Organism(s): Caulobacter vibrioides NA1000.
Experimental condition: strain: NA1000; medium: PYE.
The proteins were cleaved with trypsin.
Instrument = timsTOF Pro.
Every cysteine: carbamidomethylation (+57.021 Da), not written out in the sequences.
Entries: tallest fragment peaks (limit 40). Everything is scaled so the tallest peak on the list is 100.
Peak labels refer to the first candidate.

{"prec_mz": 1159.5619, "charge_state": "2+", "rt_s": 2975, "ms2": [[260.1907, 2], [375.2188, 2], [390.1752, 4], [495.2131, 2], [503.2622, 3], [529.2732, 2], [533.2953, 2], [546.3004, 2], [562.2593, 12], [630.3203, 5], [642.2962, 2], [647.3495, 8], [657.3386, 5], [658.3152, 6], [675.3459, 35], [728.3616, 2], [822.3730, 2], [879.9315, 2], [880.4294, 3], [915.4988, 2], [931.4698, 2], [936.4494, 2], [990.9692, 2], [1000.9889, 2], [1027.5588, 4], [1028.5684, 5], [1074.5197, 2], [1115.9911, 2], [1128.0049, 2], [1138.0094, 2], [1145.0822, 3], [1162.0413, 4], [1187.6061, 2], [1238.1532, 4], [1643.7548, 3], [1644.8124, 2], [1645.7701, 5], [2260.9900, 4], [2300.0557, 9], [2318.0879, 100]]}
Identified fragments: {"675.3459": "b_6", "562.2593": "b_5", "647.3495": "a_6", "658.3152": "b_6-17", "657.3386": "b_6-18", "390.1752": "int(FQN)", "1027.5588": "b_10", "503.2622": "int(FQNI)", "1643.7548": "y_15", "1187.6061": "b_11", "533.2953": "y_5", "990.9692": "y_18-18^2+", "375.2188": "y_3"}
Top candidate: ATFQNIPAALCPEADWTGDLK (prob. 90%)
Modified residues: only the fixed ones; Formula: C103H156N26O33S; Monoisotopic mass: 2317.1049 Da; Explained intensity: 33%; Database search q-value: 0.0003; Protein: Uncharacterized protein (CCNA_00594, A0A0H3C660); Organism: Caulobacter vibrioides